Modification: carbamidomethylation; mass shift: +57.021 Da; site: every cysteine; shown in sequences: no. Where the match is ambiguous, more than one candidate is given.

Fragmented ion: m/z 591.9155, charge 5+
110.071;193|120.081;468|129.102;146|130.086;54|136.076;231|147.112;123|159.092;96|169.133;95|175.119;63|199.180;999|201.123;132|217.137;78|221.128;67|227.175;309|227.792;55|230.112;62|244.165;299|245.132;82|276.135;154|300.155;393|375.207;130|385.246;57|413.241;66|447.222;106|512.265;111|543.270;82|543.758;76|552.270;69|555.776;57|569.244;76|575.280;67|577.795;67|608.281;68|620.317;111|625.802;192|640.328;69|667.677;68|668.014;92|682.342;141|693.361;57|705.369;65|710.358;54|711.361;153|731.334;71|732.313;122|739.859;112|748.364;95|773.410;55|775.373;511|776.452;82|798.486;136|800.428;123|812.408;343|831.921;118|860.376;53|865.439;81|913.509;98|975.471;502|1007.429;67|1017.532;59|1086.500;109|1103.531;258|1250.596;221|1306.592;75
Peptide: LMVQAADLLSAIHTSLHHGIQAQNGTTK
P(correct): 90%
Formula: C127H211N39O40S
Calculated monoisotopic mass: 2954.5396 Da
Mass error: +0.5 ppm
Bond coverage: 7 of 27
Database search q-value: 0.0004
Protein's organism: Mus musculus
Measured neutral mass: 2954.541 Da
Order not shown by the fragments: L1-M2, V3-L8, S10-I12, H13-H17, G19-T27
Ions assigned:
147.112 y1
1017.532 y10
577.795 y11++
865.439 y16++
667.677 y19+++
705.369 y20+++
245.132 b2
129.102 y1-H2O
130.086 y1-NH3
217.137 a2
110.071 H immonium
668.014 y19+++ iso1

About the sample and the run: The sample material stems from Mus musculus. Digestion was done with trypsin. For these measurements the instrument was Orbitrap Exploris 480 and fragmentation was done by HCD.